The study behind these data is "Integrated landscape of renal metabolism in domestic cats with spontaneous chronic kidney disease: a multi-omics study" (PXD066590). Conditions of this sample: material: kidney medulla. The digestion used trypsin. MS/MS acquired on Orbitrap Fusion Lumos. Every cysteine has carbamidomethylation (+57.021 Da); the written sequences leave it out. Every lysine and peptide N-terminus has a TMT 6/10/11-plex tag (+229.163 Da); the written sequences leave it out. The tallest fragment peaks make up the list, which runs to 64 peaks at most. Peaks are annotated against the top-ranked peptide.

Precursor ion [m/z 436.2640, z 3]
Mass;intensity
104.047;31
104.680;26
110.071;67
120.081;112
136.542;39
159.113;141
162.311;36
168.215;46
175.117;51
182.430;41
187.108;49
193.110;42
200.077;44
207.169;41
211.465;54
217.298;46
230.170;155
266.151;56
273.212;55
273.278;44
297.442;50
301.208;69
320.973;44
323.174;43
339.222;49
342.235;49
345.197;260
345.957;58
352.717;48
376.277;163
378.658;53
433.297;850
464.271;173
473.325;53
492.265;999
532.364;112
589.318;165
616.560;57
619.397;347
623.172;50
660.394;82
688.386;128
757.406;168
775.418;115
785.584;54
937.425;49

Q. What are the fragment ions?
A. y1 +K (376.28) | y2 +G (433.30) | y3 +V (532.36) | y4 +S (619.40) | b1 +D (345.20) | b2 +F (492.27) | b3 +P (589.32) | b4 +V (688.39) | b5 +S (775.42) | b5-H2O (757.41) | a2 (464.27) | a4 (660.39) | int(VS-CO) (159.11) | int(VS) (187.11) | F immonium (120.08) | tag ion (230.17)

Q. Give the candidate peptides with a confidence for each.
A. DFPVSVGK
Confidence in the match: 0.99